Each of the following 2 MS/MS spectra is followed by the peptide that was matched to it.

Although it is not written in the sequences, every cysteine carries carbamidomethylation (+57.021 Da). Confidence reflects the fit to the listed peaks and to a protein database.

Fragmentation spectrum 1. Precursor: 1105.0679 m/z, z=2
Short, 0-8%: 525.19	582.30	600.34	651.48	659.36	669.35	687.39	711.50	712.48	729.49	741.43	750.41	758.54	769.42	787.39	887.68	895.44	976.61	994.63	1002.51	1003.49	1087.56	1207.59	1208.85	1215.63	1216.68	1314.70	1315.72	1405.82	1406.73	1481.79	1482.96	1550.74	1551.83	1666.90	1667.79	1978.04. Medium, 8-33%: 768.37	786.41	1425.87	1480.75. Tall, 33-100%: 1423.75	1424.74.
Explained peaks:
m/z 758.54: y6
m/z 1423.75: y11
m/z 786.41: b7
m/z 768.37: b7-H2O
m/z 787.39: b7 M+1
m/z 1424.74: y11 M+1
Putative peptide: TDVNENLIFFEETRPRTK
Match confidence: fairly high, 90%
Could also be: none in contention
Calculated monoisotopic mass: 2208.1175 Da
Precursor error: +1.7 ppm
Organism: Homo sapiens

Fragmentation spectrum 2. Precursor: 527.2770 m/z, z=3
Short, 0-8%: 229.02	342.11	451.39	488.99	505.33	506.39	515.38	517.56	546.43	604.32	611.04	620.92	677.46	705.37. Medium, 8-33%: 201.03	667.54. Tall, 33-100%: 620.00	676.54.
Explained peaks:
m/z 546.43: y10++
m/z 620.00: y11++ +F
m/z 676.54: y12++ +L
m/z 451.39: y12+++
m/z 229.02: b2 +NN
m/z 342.11: b3 +L
m/z 667.54: y12-H2O++
m/z 201.03: a2
Putative peptide: NNLFTDVACGRGKK
Match confidence: fairly high, 90%
Could also be: none in contention
Calculated monoisotopic mass: 1578.7937 Da
Precursor error: +9.8 ppm
Organism: Homo sapiens

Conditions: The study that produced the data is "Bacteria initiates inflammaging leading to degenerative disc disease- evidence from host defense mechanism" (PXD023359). The sample derives from Homo sapiens. The enzyme used for digestion was trypsin. Instrument: LTQ Orbitrap Velos (fragmentation by CID). The fragment scans are low resolution (about ±0.5 m/z).